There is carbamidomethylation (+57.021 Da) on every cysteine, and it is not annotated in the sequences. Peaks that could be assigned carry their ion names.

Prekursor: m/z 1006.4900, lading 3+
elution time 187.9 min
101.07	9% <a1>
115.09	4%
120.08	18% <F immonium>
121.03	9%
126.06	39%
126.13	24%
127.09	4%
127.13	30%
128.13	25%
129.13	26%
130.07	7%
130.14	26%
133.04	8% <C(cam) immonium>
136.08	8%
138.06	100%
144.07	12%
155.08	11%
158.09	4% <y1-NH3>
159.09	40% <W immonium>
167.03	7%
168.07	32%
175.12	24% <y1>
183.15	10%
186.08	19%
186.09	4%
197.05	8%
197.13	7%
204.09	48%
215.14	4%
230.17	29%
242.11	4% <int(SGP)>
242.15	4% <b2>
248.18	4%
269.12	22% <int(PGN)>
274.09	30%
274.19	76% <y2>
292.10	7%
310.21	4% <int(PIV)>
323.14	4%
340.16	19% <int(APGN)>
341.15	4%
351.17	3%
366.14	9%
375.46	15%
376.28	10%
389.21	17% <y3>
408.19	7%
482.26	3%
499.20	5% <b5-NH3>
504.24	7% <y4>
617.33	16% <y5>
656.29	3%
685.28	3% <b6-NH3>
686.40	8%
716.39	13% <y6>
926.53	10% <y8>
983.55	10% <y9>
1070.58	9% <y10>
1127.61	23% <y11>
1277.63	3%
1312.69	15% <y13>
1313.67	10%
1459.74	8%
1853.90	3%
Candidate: QLGCGWAMSAPGNARFGQGSGPIVLDDVR isolated at M+1 (90%)
Modified residues: only the fixed ones | Calculated monoisotopic mass: 3015.4443 Da | Intensity explained: 36% | Measured neutral mass: 3016.448 Da (M+1 peak) | Stretches of unproven order: Q1-L2, G3-F16, G17-Q18, P22-I23

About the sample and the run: In terms of species, the sample is from Homo sapiens. The sample: material: induced sputum supernatant. Digested with trypsin. Peptides were fragmented with HCD.